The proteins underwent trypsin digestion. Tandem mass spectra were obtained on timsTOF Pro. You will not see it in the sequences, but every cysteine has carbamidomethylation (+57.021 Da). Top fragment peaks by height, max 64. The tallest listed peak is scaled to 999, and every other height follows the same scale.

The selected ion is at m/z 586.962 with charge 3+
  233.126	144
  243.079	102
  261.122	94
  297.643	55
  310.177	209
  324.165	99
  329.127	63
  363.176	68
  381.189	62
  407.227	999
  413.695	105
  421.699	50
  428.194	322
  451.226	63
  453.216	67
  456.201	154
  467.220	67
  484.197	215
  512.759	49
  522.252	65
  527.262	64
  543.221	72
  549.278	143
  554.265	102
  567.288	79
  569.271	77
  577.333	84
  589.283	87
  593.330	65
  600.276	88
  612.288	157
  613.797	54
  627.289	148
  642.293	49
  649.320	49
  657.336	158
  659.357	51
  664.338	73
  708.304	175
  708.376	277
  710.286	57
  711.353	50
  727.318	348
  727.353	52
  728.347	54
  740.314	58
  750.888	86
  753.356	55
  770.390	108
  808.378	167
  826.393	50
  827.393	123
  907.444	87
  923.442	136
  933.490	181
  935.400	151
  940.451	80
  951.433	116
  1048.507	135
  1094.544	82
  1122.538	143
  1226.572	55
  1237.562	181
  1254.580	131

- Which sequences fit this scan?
  1) VCSVHKDPQMAVPYK	confident

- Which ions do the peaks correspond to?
    233.126 int PY-CO
  261.122 int PY
  310.177 y2+
  324.165 int SVH
  329.127 b3-H2O+
  381.189 int HKD
  407.227 y3+
  413.695 b7++
  428.194 b4-H2O+
  453.216 b8-H2O++
  484.197 int CSVH
  527.262 int PQMAV
  577.333 y5+
  627.289 b11++
  657.336 y11++
  708.376 y6+
  711.353 b6+
  808.378 b7-H2O+
  826.393 b7+
  923.442 b8+
  933.490 y8+
  1048.507 y9+

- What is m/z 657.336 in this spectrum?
  At m/z 657.336: y11++, corresponding to the last 11 residues (HKDPQMAVPYK), charge 2+.

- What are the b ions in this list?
  b6, b7, b8 and b11.

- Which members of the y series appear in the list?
  y2, y3, y5, y6, y8, y9 and y11.